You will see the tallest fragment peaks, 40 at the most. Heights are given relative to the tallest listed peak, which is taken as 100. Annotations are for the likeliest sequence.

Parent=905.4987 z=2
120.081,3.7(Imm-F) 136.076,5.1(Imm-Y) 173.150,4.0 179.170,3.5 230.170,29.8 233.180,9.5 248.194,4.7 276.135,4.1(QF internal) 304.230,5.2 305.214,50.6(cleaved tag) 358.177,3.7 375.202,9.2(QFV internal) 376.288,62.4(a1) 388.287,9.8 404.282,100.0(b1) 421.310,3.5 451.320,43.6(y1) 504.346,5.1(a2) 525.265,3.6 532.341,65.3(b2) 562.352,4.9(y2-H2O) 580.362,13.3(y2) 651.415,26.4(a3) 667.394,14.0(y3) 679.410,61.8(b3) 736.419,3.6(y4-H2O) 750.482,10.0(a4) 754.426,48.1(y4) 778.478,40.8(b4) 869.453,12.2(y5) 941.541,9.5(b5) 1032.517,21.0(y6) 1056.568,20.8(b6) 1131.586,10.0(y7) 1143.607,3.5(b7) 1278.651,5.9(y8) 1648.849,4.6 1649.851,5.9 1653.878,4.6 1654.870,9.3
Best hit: [TMTpro]-VQFVYDSSEK[TMTpro] (0.99)
Modified residues: a TMTpro tag on the N-terminus and a TMTpro tag on K10
Theoretical neutral mass: 1808.9806 Da
Matched intensity: 87%
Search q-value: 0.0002
Protein's organism: Rattus norvegicus

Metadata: The sample was sourced from Rattus norvegicus. Conditions of this sample: material: whole brain. Proteins were cut into peptides with trypsin. Acquired on Orbitrap Fusion with HCD.